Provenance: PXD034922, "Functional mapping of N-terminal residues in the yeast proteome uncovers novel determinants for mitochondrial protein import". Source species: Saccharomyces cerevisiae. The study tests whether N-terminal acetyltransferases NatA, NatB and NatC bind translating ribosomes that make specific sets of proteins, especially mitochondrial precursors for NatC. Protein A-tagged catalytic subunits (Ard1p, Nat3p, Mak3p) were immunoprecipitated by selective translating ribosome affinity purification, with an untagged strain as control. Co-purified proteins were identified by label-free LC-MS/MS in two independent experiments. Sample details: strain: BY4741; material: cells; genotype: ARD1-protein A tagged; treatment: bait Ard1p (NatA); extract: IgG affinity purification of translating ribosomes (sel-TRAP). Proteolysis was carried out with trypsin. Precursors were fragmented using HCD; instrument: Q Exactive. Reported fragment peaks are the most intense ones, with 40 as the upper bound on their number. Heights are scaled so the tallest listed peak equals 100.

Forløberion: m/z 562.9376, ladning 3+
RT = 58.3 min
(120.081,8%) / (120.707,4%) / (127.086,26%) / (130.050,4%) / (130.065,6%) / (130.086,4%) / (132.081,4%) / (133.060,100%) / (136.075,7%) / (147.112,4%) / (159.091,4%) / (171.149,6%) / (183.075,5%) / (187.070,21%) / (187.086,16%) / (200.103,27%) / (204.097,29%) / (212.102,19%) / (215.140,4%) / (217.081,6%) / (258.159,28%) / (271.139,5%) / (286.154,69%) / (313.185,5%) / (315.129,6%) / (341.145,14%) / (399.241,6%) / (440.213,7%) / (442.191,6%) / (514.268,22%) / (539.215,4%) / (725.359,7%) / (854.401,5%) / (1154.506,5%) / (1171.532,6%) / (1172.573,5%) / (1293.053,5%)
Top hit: VWLDPNETSEIAQAN, probability 0.99
PTMs: none | Molecular formula: C73H111N19O27 | Source protein: Large ribosomal subunit protein eL19A (RPL19A, P0CX82) | Residues: 22-36 | Measured neutral mass: 1685.791 Da | Cleavage: one end was not made by the enzyme | Residues the ladder does not order: V1-W2, P5-N6, T8-E10, I11-Q13
Peak assignments:
(120.081,8%) [n/a] / (120.707,4%) [n/a] / (127.086,26%) [n/a] / (130.050,4%) [n/a] / (130.065,6%) [n/a] / (130.086,4%) [n/a] / (132.081,4%) [n/a] / (133.060,100%) [y1] / (136.075,7%) [n/a] / (147.112,4%) [n/a] / (159.091,4%) [W immonium] / (171.149,6%) [n/a] / (183.075,5%) [n/a] / (187.070,21%) [y2-NH3] / (187.086,16%) [n/a] / (200.103,27%) [internal-AQ] / (204.097,29%) [y2] / (212.102,19%) [internal-PN] / (215.140,4%) [n/a] / (217.081,6%) [internal-SE] / (258.159,28%) [a2] / (271.139,5%) [internal-AQA] / (286.154,69%) [b2] / (313.185,5%) [internal-IAQ] / (315.129,6%) [y3-NH3] / (341.145,14%) [internal-PNE] / (399.241,6%) [b3] / (440.213,7%) [internal-LDPN] / (442.191,6%) [internal-PNET] / (514.268,22%) [b4] / (539.215,4%) [n/a] / (725.359,7%) [b6] / (854.401,5%) [b7] / (1154.506,5%) [b10-NH3] / (1171.532,6%) [b10] / (1172.573,5%) [n/a] / (1293.053,5%) [n/a]